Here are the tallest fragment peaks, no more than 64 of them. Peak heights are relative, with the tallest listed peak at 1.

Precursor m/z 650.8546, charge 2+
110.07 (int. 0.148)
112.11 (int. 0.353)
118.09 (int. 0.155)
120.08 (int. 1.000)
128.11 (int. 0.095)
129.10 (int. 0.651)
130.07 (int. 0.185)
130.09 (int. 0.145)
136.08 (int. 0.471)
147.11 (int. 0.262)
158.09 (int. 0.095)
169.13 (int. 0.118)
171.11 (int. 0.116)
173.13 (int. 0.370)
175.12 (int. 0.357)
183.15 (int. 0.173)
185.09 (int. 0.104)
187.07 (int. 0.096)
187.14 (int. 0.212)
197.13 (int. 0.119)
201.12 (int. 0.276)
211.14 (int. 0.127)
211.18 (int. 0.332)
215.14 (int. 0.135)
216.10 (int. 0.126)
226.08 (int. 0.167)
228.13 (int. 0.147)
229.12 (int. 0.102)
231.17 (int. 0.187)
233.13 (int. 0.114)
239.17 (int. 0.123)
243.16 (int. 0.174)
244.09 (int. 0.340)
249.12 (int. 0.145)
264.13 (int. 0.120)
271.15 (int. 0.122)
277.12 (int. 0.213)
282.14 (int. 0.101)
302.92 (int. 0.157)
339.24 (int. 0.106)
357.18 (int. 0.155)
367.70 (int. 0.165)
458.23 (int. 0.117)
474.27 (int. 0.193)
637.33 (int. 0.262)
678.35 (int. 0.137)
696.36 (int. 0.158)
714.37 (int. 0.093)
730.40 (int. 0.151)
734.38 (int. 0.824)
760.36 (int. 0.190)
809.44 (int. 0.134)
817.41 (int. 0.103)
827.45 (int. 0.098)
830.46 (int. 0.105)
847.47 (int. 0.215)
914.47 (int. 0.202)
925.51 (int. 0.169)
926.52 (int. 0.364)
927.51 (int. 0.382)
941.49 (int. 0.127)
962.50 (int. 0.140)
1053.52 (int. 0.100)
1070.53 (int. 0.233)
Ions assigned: {"118.09": "y1+", "231.17": "y2+", "714.37": "b6+", "827.45": "b7+", "941.49": "b8+", "1070.53": "b9+", "282.14": "b2-H2O+", "696.36": "b6-H2O+", "809.44": "b7-H2O+", "1053.52": "b9-NH3+"}
Best hit: (ac)-EKLEATINELV, probability 0.25

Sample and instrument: Sample source (organism): Homo sapiens. Experimental condition: extract: 3-10 kDa ultrafiltration fraction. Digestion of the proteins employed trypsin. Mass spectrometer Orbitrap Fusion Lumos, fragmentation HCD.